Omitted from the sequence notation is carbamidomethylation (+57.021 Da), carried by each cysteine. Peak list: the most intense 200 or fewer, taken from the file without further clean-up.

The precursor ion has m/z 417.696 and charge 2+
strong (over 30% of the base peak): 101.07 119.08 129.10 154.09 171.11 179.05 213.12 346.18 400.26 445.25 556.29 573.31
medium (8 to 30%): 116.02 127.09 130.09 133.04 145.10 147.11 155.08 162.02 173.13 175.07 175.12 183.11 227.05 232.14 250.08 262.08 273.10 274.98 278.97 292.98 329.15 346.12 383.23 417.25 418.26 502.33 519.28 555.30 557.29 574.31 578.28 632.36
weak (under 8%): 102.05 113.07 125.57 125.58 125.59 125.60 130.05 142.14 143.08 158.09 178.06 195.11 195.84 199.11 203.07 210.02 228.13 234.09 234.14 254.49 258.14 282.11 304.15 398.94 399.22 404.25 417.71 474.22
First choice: TCQVNGR [almost certain]
Modifications: only the fixed ones
Monoisotopic mass: 833.3814 Da
Bond coverage: 5 of 6
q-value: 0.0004
Protein: Complement factor B (CFB, P00751)
Organism: Homo sapiens
Peak identities: 101.07: imm(Q) | 133.04: imm(C(cam)) | 158.09: y1-NH3 | 175.12: y1 | 232.14: y2 | 234.09: a2 | 262.08: b2 | 329.15: y3-NH3 | 346.18: y3 | 445.25: y4 | 556.29: y5-NH3 | 557.29: y5-NH3 iso1 | 573.31: y5 | 574.31: y5 iso1

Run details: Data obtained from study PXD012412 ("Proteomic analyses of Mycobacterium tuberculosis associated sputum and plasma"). Organisms in this study: Mycobacterium tuberculosis and Homo sapiens. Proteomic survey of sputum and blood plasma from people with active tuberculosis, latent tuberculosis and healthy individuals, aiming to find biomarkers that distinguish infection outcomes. Protein digestion was performed with trypsin. The instrument in this experiment was Q Exactive; ions were fragmented by HCD.